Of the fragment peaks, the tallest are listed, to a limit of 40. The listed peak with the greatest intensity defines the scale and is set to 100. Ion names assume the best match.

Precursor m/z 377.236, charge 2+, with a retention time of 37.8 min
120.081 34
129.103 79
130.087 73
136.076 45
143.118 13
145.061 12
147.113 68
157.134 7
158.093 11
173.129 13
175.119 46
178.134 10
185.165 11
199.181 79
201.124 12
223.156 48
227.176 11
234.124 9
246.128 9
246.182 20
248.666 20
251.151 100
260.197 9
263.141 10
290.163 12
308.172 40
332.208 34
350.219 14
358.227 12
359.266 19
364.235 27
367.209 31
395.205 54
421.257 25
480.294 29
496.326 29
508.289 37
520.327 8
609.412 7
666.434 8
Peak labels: 147.11 -> y1; 246.18 -> y2; 359.27 -> y3; 496.33 -> y4; 248.67 -> y4++; 609.41 -> y5; 666.43 -> y6; 145.06 -> b2; 395.21 -> b4; 508.29 -> b5; 129.10 -> y1-H2O; 130.09 -> y1-NH3; 367.21 -> a4; 480.29 -> a5; 308.17 -> int. GLH; 350.22 -> int. HLV; 364.24 -> int. LHL; 421.26 -> int. GLHL
Suggested sequence: SGLHLVK
Est. probability: 99%
Molecular formula: C34H60N10O9
Explained intensity: 52%
Backbone bonds with an ion: 6 of 6
Measured neutral mass: 752.457 Da
Stretches of unproven order: none

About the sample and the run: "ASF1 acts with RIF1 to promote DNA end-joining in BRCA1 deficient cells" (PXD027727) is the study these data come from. Origin (species): Homo sapiens. The sample: strain: HEK293T; material: cells; genotype: SFB tag knock-in at endogenous RIF1 N-terminus; treatment: bait: SFB-RIF1; extract: soluble fraction, tandem affinity purification. Protein digestion was performed with trypsin. For these measurements the instrument was Q Exactive HF and fragmentation was done by HCD.